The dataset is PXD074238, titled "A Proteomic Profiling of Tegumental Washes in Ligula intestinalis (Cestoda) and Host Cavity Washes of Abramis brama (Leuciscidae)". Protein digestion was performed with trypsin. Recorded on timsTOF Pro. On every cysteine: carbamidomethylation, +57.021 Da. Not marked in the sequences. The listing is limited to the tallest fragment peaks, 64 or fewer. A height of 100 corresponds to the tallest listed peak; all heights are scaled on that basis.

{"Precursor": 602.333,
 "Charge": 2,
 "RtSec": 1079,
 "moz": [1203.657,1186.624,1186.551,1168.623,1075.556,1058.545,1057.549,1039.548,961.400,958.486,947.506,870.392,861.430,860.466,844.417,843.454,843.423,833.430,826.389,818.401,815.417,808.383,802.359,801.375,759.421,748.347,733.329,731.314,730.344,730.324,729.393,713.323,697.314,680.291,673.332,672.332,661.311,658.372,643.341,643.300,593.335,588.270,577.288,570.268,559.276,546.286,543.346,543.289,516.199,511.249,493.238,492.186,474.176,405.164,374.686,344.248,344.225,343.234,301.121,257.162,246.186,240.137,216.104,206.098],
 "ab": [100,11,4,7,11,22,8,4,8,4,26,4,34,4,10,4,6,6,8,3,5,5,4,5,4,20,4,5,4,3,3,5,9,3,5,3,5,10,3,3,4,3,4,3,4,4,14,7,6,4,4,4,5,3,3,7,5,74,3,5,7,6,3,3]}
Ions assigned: 246.186 y2 +VK | 343.234 y3 +P | 543.346 y5 +SI | 658.372 y6 +D | 759.421 y7 +T | 860.466 y8 +T | 947.506 y9 +S | 1075.556 y10 +Q | 257.162 b2 +KQ | 546.286 b5 +STT | 661.311 b6 +D | 748.347 b7 +S | 861.430 b8 +I | 958.486 b9 +P | 1057.549 b10 +V | 843.454 y8-NH3 | 1058.545 y10-NH3 | 240.137 b2-NH3 | 643.300 b6-H2O | 730.344 b7-H2O | 731.314 b7-NH3 | 843.423 b8-H2O | 844.417 b8-NH3 | 1039.548 b10-H2O | 833.430 a8 | 593.335 precursor-H2O²⁺ | 1203.657 precursor
Candidate: KQSTTDSIPVK
Probability correct: 99%
Mods: none
Theoretical neutral mass: 1202.6507 Da
Backbone bonds with an ion: 10 of 10
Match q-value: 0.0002
Neutral mass: 1202.651 Da